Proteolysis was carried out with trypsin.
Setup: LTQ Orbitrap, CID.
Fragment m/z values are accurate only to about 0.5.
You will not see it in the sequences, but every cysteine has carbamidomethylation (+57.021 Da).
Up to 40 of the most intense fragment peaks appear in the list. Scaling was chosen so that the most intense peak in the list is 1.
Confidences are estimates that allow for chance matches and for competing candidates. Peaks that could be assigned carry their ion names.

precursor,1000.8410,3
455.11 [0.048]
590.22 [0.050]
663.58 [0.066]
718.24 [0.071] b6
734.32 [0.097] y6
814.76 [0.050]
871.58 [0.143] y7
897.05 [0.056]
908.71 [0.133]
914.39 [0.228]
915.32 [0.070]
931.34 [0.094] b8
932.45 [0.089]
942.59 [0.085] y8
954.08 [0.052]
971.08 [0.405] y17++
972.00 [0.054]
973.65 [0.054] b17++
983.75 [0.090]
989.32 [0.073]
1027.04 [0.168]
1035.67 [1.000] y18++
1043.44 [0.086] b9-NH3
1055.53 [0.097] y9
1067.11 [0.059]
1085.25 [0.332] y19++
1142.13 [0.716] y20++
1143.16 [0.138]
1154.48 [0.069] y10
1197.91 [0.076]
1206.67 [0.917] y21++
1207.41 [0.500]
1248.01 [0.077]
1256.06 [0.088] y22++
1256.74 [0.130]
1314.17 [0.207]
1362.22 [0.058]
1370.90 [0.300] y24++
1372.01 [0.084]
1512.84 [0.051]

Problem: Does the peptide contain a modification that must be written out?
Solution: Nope.

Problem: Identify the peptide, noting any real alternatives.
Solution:
  FINDVENVENEMLEGIVLAHPEYVAR (90%)

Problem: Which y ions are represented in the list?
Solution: y6, y7, y8, y9, y10, y17, y18, y19, y20, y21, y22 and y24.

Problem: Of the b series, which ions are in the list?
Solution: b6, b8 and b17.

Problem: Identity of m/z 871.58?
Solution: The signal at m/z 871.58 is annotated y7: the last 7 residues (HPEYVAR), charge 1+.